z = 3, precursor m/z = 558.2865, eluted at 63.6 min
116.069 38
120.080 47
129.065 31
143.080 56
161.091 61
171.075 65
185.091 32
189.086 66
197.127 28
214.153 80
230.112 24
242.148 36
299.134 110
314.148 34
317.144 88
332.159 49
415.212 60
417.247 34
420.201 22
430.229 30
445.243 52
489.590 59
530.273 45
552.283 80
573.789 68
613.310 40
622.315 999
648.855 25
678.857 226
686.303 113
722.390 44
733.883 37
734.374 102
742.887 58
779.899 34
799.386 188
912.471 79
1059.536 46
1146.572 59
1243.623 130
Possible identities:
  STQIPSFILEHNMR: 0.99
Modifications: none
Calculated mass: 1671.8403 Da
Error: -1.6 ppm
Explained intensity: 88%
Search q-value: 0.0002
Measured neutral mass: 1671.838 Da
Order not fixed by the main ion series: S1-T2, E10-H11, N12-R14
Marked peaks: F immonium at 120.08 | a2 at 161.09 | b2-H2O at 171.08 | internal PS at 185.09 | b2 at 189.09 | internal QI-CO at 214.15 | internal TQ at 230.11 | internal QI at 242.15 | b3-H2O at 299.13 | internal PSF-H2O at 314.15 | b3 at 317.14 | internal PSF at 332.16 | y3 at 420.20 | b4 at 430.23 | internal IPSF at 445.24 | y8^2 at 530.27 | precursor-H2O^3 at 552.28 | y9^2 at 573.79 | y10-H2O^2 at 613.31 | y10^2 at 622.32 | y11^2 at 678.86 | y5 at 686.30 | y12-H2O^2 at 733.88 | y12-NH3^2 at 734.37 | y12^2 at 742.89 | y6 at 799.39 | y7 at 912.47 | y8 at 1059.54 | y9 at 1146.57 | y10 at 1243.62

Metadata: Species in the dataset: Yarrowia lipolytica and Rhodotorula toruloides. Sample conditions: strain: IFO0880; material: cells; method: label-free data-dependent acquisition, Orbitrap Fusion Lumos. Enzyme: trypsin. Fragmentation used: HCD.